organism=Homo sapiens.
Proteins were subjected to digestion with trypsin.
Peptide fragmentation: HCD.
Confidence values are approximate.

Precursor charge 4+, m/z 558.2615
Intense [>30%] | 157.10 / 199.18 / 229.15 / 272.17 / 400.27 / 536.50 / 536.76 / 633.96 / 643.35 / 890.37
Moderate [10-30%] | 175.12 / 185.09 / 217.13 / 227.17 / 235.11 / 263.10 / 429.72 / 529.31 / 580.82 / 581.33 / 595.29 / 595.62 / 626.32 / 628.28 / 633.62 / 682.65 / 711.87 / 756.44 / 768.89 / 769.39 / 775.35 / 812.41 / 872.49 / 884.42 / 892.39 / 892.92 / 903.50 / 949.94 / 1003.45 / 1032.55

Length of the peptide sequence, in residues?
18 amino acid residues.

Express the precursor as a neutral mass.
In daltons, 2229.017, from (m/z − 1.00728) × 4.

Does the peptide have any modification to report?
Yes, the following: carbamidomethylation on C5.

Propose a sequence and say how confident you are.
SPFDC[Carbamidomethyl]SNFDKEFLNEKPR
Probability correct: 99%

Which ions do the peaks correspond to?
- y1, 175.12
- y2, 272.17
- y3, 400.27
- y4, 529.31
- y5, 643.35
- y6, 756.44
- y7, 903.50
- y8, 1032.55
- y9++, 580.82
- y11++, 711.87
- y12++, 768.89
- y13++, 812.41
- y14+++, 595.29
- y15++, 949.94
- y15+++, 633.62
- y16+++, 682.65
- y17++++, 536.50
- b2, 185.09
- y5-NH3, 626.32
- a2, 157.10
- internal FD-CO, 235.11
- internal FD, 263.10
- y17++++ 13C, 536.76
- y9++ 13C, 581.33
- y15+++ 13C, 633.96
- y12++ 13C, 769.39